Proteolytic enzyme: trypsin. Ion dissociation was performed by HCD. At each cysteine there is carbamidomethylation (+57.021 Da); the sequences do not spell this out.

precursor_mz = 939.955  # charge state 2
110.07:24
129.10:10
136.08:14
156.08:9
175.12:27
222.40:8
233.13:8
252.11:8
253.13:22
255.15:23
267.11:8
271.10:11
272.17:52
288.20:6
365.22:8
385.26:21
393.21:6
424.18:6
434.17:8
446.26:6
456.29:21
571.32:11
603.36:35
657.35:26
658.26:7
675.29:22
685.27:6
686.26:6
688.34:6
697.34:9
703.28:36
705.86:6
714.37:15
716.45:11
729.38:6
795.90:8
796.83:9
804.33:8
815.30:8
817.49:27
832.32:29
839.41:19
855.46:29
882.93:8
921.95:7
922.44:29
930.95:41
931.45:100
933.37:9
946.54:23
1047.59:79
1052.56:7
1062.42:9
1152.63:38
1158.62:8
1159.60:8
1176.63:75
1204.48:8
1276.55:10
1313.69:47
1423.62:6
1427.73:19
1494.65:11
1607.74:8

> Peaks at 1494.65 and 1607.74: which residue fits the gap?
Spacing 113.09 -> leucine or isoleucine (L/I), residue mass 113.08.

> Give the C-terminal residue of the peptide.
Arginine [R].

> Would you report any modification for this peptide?
No, none to report.

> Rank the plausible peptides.
GGSSYNHETETIFALPR (99%)

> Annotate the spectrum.
y1 = 175.12, y2 = 272.17, y3 = 385.26, y4 = 456.29, y5 = 603.36, y6 = 716.45, y7 = 817.49, y8 = 946.54, y9 = 1047.59, y10 = 1176.63, y11 = 1313.69, y11^2 = 657.35, y12 = 1427.73, y12^2 = 714.37, y13^2 = 795.90, y14^2 = 839.41, y15^2 = 882.93, b7 = 703.28, b8 = 832.32, b9 = 933.37, b10 = 1062.42, b12 = 1276.55, b13 = 1423.62, b14 = 1494.65, b15 = 1607.74, y2-NH3 = 255.15, y10-H2O = 1158.62, y10-NH3 = 1159.60, y12-NH3^2 = 705.86, b4-H2O = 271.10, b5-H2O = 434.17, b7-H2O = 685.27, b7-NH3 = 686.26, b8-NH3 = 815.30, a7 = 675.29, a8 = 804.33, prec-H2O^2 = 930.95, prec-NH3^2 = 931.45, int NH = 252.11, int HE = 267.11, immonium H = 110.07, immonium Y = 136.08

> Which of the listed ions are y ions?
y1, y2, y3, y4, y5, y6, y7, y8, y9, y10, y11, y12, y13, y14 and y15.